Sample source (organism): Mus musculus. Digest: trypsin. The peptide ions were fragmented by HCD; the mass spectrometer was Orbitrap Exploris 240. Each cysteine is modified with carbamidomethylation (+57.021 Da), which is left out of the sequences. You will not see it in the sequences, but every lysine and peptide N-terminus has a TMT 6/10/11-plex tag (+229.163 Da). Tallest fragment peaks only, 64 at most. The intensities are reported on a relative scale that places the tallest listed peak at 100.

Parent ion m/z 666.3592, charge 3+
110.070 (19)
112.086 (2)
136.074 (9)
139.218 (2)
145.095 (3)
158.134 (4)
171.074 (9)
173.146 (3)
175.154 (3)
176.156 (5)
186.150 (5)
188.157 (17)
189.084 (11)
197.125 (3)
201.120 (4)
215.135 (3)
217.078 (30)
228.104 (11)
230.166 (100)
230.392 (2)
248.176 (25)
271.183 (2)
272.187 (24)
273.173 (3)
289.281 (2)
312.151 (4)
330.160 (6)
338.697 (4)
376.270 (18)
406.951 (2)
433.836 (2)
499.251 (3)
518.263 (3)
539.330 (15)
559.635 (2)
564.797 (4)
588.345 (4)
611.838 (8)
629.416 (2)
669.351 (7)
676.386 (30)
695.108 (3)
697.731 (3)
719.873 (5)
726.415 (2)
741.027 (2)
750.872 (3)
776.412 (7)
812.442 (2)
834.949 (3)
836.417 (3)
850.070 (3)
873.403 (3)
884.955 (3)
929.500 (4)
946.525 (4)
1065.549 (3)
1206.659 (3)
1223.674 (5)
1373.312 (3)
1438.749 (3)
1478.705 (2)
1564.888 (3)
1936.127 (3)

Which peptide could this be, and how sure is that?
- TDLTDYLNRHYK (confidence 99%)

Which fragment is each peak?
immonium H: 110.070
immonium R-NH3: 112.086
immonium Y: 136.074
whole tag: 230.166
DLT-H2O internal: 312.151
DLT internal: 330.160
y3++: 338.697
y1: 376.270
y2: 539.330
y7++: 611.838
y8++: 669.351
y3: 676.386
y9++: 719.873
y10++: 776.412
y5-NH3: 929.500
y5: 946.525
y9: 1438.749

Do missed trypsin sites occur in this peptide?
1; cleavage was missed after R9.

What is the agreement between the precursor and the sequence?
Calculated m/z 666.3667 implies an error of -11.3 ppm.

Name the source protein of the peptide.
Cytochrome b-c1 complex subunit 1, mitochondrial (Uqcrc1, Q9CZ13), residues 214 to 225.

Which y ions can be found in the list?
y1, y2, y3, y5, y7, y8, y9 and y10.